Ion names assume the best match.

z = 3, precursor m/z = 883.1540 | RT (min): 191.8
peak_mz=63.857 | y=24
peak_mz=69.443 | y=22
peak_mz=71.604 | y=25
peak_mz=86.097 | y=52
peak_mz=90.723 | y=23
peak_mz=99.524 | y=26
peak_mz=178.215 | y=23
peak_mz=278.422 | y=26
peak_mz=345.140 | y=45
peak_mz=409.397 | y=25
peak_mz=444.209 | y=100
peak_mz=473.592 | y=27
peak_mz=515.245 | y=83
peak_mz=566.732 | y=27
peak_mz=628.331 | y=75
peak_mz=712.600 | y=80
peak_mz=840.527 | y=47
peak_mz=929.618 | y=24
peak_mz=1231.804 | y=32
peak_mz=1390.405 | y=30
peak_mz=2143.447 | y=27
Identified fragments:
840.527,y8
345.140,b3
444.209,b4
515.245,b5
628.331,b6
86.097,L/I immonium
Suggested sequence: [Acetyl]-STNVALLGSGVFAQASYVPALLSLAR
Reliability: possible, 60%
Measured neutral mass: 2646.440 Da

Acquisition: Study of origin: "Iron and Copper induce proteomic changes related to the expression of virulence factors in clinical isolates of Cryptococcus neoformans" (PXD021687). The sample was obtained from Cryptococcus neoformans VNI. Experimental condition: strain: clinical isolate 2807 (VNI); material: cytoplasmic protein extract of yeast cells; medium: minimal medium. Protein cleavage by trypsin. Acquisition was done on Q Exactive HF.